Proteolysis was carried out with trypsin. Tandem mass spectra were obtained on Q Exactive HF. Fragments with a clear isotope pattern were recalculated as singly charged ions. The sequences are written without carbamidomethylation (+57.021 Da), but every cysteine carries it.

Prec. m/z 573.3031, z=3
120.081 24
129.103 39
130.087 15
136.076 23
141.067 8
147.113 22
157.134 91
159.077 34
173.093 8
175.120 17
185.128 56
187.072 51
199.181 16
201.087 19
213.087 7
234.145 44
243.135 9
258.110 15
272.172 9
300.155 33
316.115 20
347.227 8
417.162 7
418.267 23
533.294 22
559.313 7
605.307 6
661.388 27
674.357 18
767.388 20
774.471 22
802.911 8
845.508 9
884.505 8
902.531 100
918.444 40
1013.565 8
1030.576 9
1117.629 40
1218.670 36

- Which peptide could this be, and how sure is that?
  LADAETSQGALKDALSK (very strong)

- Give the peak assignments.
  m/z 147.11: y1
m/z 234.15: y2
m/z 347.23: y3
m/z 418.27: y4
m/z 533.29: y5
m/z 661.39: y6
m/z 774.47: y7
m/z 845.51: y8
m/z 902.53: y9
m/z 1030.58: y10
m/z 1117.63: y11
m/z 559.31: y11^2
m/z 1218.67: y12
m/z 674.36: y13^2
m/z 767.39: y15^2
m/z 802.91: y16^2
m/z 185.13: b2
m/z 300.16: b3
m/z 129.10: y1-H2O
m/z 130.09: y1-NH3
m/z 1013.57: y10-NH3
m/z 157.13: a2
m/z 159.08: int. AD-CO
m/z 173.09: int. AE-CO
m/z 187.07: int. AD
m/z 201.09: int. AE
m/z 258.11: int. ADA
m/z 316.12: int. DAE
m/z 417.16: int. DAET

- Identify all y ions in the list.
  y1, y2, y3, y4, y5, y6, y7, y8, y9, y10, y11, y12, y13, y15 and y16.